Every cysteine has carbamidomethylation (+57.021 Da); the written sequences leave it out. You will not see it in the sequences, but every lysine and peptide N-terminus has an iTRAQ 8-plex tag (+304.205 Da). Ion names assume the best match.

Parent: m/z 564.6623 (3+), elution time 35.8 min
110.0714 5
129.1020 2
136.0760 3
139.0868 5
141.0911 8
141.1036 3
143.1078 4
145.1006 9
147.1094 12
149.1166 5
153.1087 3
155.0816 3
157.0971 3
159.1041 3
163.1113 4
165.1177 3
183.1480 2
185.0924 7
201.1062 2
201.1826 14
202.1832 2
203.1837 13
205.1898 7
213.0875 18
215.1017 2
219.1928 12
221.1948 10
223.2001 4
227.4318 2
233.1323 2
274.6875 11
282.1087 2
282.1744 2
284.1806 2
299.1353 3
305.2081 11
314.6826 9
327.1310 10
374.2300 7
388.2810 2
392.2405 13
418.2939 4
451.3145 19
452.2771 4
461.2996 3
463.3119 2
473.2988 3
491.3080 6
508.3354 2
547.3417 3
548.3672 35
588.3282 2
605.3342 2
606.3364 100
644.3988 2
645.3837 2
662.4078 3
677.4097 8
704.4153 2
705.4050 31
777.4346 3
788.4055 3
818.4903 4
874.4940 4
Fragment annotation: 451.3145 -> y1+; 548.3672 -> y2+; 274.6875 -> y2++; 662.4078 -> y3+; 777.4346 -> y4+; 874.4940 -> y5+; 392.2405 -> b1+; 491.3080 -> b2+; 606.3364 -> b3+; 705.4050 -> b4+; 818.4903 -> b5+; 644.3988 -> y3-H2O+; 645.3837 -> y3-NH3+; 473.2988 -> b2-H2O+; 588.3282 -> b3-H2O+; 463.3119 -> a2+; 677.4097 -> a4+; 185.0924 -> PD-CO internal; 213.0875 -> PD internal; 215.1017 -> VD internal; 305.2081 -> intact tag
ID: SVDVIPDNPK
Probability correct: 99%
Elemental formula: C61[13C]14H126N18[15N]2O23
Theoretical neutral mass: 1690.9715 Da
Precursor mass error: -3.8 ppm
Intensity explained: 59%
Protein: F-actin-capping protein subunit beta (A0A8C2S4N0)
Organism: Capra hircus
Order taken from the database: none

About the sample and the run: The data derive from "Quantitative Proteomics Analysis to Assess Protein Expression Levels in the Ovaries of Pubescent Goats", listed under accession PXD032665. Source organism: Capra hircus. The sample: strain: Anhui white goat; material: ovary; itraq mix: prepubertal and pubertal ovaries. The digesting enzyme was trypsin. Mass spectrometer: Q Exactive HF.